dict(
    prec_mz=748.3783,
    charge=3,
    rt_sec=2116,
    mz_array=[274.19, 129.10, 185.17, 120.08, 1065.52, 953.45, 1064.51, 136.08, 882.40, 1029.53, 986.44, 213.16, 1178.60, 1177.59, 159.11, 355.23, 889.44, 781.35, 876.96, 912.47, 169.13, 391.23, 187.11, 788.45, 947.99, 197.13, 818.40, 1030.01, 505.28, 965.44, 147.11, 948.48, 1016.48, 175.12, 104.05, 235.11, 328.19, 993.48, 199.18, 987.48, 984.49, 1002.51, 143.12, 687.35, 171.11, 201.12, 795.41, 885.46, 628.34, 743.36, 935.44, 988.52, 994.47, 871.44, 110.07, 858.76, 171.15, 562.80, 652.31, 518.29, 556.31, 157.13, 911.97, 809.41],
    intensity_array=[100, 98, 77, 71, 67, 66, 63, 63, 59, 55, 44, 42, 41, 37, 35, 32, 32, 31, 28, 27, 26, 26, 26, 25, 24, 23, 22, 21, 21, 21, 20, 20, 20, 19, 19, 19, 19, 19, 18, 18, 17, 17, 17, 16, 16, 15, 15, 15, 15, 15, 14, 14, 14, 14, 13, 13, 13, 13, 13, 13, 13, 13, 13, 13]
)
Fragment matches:
- y1-H2O, 129.10
- a2, 185.17
- Imm-F, 120.08
- y19²⁺, 1065.52
- y8, 953.45
- b10, 1064.51
- Imm-Y, 136.08
- y7, 882.40
- b2, 213.16
- b11+i, 1178.60
- b11, 1177.59
- y8-CH4SO, 889.44
- y6, 781.35
- y3, 391.23
- y7-CH4SO, 818.40
- y4, 505.28
- y1, 147.11
- Imm-M, 104.05
- b3, 328.19
- b9, 993.48
- y8-H2O, 935.44
- y5, 652.31
Peptide candidates:
1. LVDYMDKGAAIIATEM(ox)NPFK (prob. 99%)
Molecular formula: C100H159N23O31S2; Precursor error: +5.2 ppm; Backbone bonds with an ion: 13 of 19; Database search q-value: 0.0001; Protein: Large ribosomal subunit protein uL10 (rpl10, Q6M0L1); Organism: Methanococcus maripaludis; Observed mass: 2242.113 Da

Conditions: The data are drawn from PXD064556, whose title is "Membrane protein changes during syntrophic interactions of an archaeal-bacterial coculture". Species listed for the study: Nitratidesulfovibrio vulgaris str. Hildenborough and Methanococcus maripaludis S2. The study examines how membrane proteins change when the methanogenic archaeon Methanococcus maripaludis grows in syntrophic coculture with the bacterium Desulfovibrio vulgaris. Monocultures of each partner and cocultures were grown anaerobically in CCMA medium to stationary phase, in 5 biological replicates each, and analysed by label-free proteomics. Conditions of this sample: treatment: monoculture; material: whole cells; medium: CCMA medium, anaerobic, 37 °C; time: stationary phase. Digest: trypsin. The spectra come from Orbitrap Exploris 480, and fragmentation was by HCD.